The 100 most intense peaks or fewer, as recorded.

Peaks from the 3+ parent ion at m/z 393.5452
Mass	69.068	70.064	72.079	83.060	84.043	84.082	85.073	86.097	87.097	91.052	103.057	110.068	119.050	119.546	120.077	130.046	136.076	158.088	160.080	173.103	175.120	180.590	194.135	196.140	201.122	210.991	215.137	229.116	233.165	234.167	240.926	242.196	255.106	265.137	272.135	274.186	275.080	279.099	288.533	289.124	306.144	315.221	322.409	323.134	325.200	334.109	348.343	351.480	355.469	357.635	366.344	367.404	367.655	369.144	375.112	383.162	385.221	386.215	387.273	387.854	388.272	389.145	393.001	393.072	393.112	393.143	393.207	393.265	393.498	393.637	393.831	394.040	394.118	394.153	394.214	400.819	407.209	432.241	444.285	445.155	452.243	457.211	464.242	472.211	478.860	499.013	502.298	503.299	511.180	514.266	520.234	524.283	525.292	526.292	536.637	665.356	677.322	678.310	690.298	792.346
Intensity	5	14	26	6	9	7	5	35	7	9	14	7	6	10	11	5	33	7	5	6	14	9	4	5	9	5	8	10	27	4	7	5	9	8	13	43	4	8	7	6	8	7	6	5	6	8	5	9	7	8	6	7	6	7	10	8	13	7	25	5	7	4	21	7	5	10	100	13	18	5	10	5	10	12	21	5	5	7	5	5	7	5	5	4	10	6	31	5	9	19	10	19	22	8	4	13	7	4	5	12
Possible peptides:
  DRIEYDLVR: 99%
Modified residues: none | Monoisotopic mass: 1177.6091 Da | Mass error: +3.9 ppm | Intensity explained: 30% | Bonds covered: 7 of 8 | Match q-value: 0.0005 | Species: Haloferax mediterranei | Precursor neutral mass: 1177.614 Da | Order not fixed by the main ion series: D1-R2
Interpreted peaks: 175.120 [y1], 274.186 [y2], 387.273 [y3], 194.135 [y3(2+)], 502.298 [y4], 665.356 [y5], 272.135 [b2], 385.221 [b3], 514.266 [b4], 677.322 [b5], 792.346 [b6], 255.106 [b2-17], 72.079 [imm V], 84.043 [imm E-18], 86.097 [imm L/I], 136.076 [imm Y], 388.272 [y3 M+1], 503.299 [y4 M+1]

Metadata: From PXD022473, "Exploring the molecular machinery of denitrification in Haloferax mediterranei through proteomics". Source organism: Haloferax mediterranei ATCC 33500. Experimental condition: strain: R-4 (ATCC 33500); material: membrane fraction (detergent micelles); genotype: wild type; treatment: anaerobic with 50 mM nitrate (denitrifying); time: 6 days anaerobic incubation; medium: 20% salt water with 0.5% yeast extract; extract: Triton X-100 solubilised membrane proteins; method: reversed-phase peptide LC, positive ESI QTOF, Auto MS/MS. Proteins were cut into peptides with trypsin. Dissociation method: CID.